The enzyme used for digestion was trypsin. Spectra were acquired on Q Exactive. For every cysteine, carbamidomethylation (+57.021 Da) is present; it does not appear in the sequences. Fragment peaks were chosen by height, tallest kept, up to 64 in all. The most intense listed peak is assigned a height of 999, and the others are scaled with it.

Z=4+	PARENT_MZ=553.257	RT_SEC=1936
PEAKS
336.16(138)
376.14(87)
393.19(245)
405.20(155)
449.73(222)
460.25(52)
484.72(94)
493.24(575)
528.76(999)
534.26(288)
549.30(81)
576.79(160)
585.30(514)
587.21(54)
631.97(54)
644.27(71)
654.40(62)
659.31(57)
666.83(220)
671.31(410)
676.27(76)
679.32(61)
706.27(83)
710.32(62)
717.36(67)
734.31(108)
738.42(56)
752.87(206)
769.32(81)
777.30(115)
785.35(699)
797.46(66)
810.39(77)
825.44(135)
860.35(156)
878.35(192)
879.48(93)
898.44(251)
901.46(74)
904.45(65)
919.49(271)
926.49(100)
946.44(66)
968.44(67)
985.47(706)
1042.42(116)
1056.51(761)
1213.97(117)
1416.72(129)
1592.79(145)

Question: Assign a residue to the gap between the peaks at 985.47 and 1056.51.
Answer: A residue mass of 71.04, that of alanine (A), matches the observed gap of 71.04.

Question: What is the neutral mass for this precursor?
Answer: First m/z − 1.00728, then × 4: 2208.999 Da.

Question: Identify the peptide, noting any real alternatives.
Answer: TDDDKMATYLASLNHEETR, very strong

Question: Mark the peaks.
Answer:
528.76,y9 2+
1056.51,y9
985.47,y8
785.35,y6
493.24,y8 2+
585.30,y10 2+
671.31,y5
534.26,y4
898.44,y7
449.73,y7 2+
666.83,y11 2+
752.87,y13 2+
878.35,b8
576.79,y10-NH3 2+
860.35,b8-H2O
336.16,y5 2+
777.30,b7
484.72,y8-NH3 2+
706.27,b6
968.44,y8-NH3
717.36,y12 2+

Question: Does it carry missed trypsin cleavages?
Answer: n = 1; after K5.

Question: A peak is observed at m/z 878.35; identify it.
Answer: The peak at m/z 878.35 is the ion b8, which here means the first 8 residues (TDDDKMAT), charge 1+.

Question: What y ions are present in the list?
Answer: y4, y5, y6, y7, y8, y9, y10, y11, y12 and y13.

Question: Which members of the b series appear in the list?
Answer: b6, b7 and b8.